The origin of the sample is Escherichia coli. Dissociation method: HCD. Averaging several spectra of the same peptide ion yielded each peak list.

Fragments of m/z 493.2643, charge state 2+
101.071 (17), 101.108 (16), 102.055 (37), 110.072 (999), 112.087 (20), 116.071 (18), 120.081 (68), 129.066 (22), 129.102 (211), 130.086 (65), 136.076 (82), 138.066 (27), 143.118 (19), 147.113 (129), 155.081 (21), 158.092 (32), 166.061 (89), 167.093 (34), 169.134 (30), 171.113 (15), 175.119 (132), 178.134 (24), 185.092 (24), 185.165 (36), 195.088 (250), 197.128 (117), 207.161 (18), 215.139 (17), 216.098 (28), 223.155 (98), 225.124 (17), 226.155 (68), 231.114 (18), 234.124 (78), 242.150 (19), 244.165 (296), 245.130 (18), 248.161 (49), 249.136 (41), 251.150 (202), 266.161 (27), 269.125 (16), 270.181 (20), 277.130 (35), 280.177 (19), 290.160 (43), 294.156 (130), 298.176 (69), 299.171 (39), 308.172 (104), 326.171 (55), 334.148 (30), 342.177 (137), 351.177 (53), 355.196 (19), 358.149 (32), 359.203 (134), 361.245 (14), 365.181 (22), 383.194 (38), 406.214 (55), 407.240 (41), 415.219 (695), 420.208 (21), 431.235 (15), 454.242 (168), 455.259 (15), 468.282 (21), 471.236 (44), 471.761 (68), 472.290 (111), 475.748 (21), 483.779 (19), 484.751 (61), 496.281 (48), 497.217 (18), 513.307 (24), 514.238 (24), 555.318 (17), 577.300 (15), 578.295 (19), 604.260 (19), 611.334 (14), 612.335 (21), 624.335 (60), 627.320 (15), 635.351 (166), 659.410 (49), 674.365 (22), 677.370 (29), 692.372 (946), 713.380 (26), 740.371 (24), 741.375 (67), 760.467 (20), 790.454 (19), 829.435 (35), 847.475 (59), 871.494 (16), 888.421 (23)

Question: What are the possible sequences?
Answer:
* [Carbamyl]-LHGYLPSR (prob. 99%)

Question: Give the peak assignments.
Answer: 110.072: imm(H), 112.087: imm(R-NH3), 129.102: a1, 136.076: imm(Y), 158.092: y1-NH3, 167.093: internal HG-CO, 175.119: y1, 185.092: internal PS, 195.088: internal HG, 266.161: a2, 294.156: b2, 298.176: internal LPS, 342.177: y3-NH3, 351.177: b3, 358.149: internal HGY, 359.203: y3, 415.219: y7^2, 431.235: internal GYLP, 455.259: y4-NH3, 471.236: internal HGYL, 472.290: y4, 484.751: precursor-NH3^2, 514.238: b4, 627.320: b5, 635.351: y5, 674.365: y6-H2O, 692.372: y6, 829.435: y7

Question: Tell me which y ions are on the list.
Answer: y1, y3, y4, y5, y6 and y7.

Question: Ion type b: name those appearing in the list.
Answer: b2, b3, b4 and b5.